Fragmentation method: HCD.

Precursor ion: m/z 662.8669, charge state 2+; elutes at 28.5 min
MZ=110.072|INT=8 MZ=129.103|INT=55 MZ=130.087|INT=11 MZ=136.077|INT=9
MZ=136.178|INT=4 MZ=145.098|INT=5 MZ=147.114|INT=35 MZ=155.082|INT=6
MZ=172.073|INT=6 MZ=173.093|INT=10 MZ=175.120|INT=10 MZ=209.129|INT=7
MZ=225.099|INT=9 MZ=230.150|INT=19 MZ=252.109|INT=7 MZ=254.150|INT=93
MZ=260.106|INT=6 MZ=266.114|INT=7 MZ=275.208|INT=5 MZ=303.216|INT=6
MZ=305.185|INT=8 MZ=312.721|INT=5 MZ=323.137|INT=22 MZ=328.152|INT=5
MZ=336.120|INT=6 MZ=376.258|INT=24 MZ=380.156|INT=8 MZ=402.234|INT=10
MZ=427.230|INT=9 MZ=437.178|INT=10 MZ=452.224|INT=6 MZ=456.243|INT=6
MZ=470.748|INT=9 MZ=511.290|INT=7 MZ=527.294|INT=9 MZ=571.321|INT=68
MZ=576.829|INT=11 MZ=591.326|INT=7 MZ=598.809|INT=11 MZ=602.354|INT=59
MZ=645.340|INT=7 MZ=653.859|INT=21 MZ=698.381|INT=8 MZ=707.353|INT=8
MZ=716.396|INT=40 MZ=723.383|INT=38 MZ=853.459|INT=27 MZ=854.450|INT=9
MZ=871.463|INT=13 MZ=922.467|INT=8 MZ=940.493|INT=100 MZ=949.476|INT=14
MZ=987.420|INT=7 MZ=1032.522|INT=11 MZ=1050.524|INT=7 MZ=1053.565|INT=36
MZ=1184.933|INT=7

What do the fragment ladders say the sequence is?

Neutral precursor mass: 1323.719 Da, from m/z 662.8669 at charge 2+.

y-ion ladder, read starting at the C-terminus, from H2O plus a proton (19.018):
y1 147.114: +128.096 = K
y2 275.208: +128.094 = K
y3 376.258: +101.050 = T
y5 602.354: +226.096 = a gap that fits E + P (order open)
y6 716.396: +114.042 = N
y7 853.459: +137.063 = H
y8 940.493: +87.034 = S
y9 1053.565: +113.072 = L/I
Taking the last y ion from MH+ leaves 271.16 = a stretch of undetermined residues

b series, read from the N-terminus, starting from a proton (1.007):
b2 173.093: +172.086 = a gap that fits A + T (order open)
b? 723.383: +550.290 = a stretch of undetermined residues
b? 949.476: +226.093 = a gap that fits E + P (order open)
b? 1050.524: +101.048 = T
How far from the last b ion to MH+ minus water? 256.19 = perhaps K + K

Given the precursor mass, the b ion at 173.093 and the y ion at 1053.565 break bonds that are 99.08 apart: V

Sequence with mass gaps: [172.086]VLSHN[226.093]TKK. Read L as L or I.

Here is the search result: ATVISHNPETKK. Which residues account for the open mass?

172.086 Da is AT, whose residues add up to 172.085.
226.093 Da is PE, whose residues add up to 226.095.
The whole peptide comes to 1323.715 Da, against 1323.719 measured.

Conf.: 0.99
Interpreted peaks: 940.493 = y8 | 254.150 = b3-H2O | 602.354 = y5 | 129.103 = y1-H2O | 716.396 = y6 | 723.383 = b7 | 1053.565 = y9 | 147.114 = y1 | 853.459 = y7 | 376.258 = y3 | 653.859 = prec-H2O^2+ | 230.150 = int TK | 949.476 = b9 | 576.829 = y10^2+ | 1032.522 = b10-H2O | 130.087 = y1-NH3 | 173.093 = b2 | 470.748 = y8^2+ | 225.099 = int SH | 527.294 = y9^2+ | 427.230 = y7^2+ | 698.381 = y6-H2O | 110.072 = immonium H | 922.467 = y8-H2O | 591.326 = b6-H2O | 252.109 = int HN | 1050.524 = b10 | 155.082 = b2-H2O | 328.152 = int PET | 275.208 = y2 | 145.098 = a2